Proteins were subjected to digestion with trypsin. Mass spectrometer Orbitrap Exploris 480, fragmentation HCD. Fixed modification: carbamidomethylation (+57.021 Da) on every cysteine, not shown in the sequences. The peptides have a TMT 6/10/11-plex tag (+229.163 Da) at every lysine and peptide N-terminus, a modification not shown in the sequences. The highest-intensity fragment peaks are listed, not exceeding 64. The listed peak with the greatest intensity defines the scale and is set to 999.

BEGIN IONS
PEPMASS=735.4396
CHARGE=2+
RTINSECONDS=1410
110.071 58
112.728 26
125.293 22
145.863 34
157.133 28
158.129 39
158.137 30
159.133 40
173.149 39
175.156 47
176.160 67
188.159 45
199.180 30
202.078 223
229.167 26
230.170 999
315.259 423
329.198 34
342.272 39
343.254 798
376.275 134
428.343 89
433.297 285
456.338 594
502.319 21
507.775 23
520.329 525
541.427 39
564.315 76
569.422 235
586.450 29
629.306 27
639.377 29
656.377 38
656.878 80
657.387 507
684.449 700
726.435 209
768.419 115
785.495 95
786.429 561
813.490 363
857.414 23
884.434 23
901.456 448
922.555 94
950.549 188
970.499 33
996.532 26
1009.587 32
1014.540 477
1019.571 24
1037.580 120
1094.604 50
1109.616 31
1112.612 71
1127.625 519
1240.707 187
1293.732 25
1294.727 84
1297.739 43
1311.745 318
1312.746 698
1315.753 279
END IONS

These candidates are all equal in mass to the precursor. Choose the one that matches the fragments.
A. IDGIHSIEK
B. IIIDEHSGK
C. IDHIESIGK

B fits best. Matching b and y ions: 5 for A, 19 for B and 7 for C.

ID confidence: almost certain, 99%
Ions assigned: y_1 at 376.275; y_2 at 433.297; y_3 at 520.329; y_4 at 657.387; y_4++ at 329.198; y_5 at 786.429; y_6 at 901.456; y_7 at 1014.540; y_7++ at 507.775; y_8 at 1127.625; y_8++ at 564.315; b_1 at 343.254; b_2 at 456.338; b_3 at 569.422; b_4 at 684.449; b_5 at 813.490; b_6 at 950.549; b_7 at 1037.580; b_8 at 1094.604; y_3-H2O at 502.319; y_4-H2O at 639.377; y_5-H2O at 768.419; y_6-NH3 at 884.434; y_7-H2O at 996.532; y_8-H2O at 1109.616; b_7-H2O at 1019.571; a_1 at 315.259; a_2 at 428.343; a_3 at 541.427; a_5 at 785.495; a_6 at 922.555; a_7 at 1009.587; prec-H2O++ at 726.435; imm(H) at 110.071; whole tag at 230.170